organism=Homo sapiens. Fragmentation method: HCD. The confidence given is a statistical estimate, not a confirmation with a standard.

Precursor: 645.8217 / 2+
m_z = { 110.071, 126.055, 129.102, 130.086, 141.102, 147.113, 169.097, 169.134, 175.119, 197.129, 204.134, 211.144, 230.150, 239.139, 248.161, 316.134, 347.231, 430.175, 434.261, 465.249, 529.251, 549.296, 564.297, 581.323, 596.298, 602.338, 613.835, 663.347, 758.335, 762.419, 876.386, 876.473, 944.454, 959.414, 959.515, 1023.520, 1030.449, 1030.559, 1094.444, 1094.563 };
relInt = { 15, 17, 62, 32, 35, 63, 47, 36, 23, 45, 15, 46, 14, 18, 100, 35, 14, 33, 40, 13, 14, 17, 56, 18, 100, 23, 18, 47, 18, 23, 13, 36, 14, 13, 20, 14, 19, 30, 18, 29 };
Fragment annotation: 129.102 (y1-H2O) | 130.086 (y1-NH3) | 147.113 (y1) | 169.134 (a2) | 197.129 (b2) | 230.150 (y2-H2O) | 248.161 (y2) | 316.134 (int PAM(ox)) | 347.231 (y3) | 430.175 (int PAM(ox)N) | 434.261 (y4) | 465.249 (b5-CH4SO) | 529.251 (b5) | 549.296 (y5) | 596.298 (y11++)
Putative peptide: VPAM(ox)NVNDSVTK [very strong]
PTMs: oxidation on M4
Molecular formula: C53H91N15O20S
Mass error: +0.2 ppm
Bonds covered: 8 of 11
Precursor neutral mass: 1289.629 Da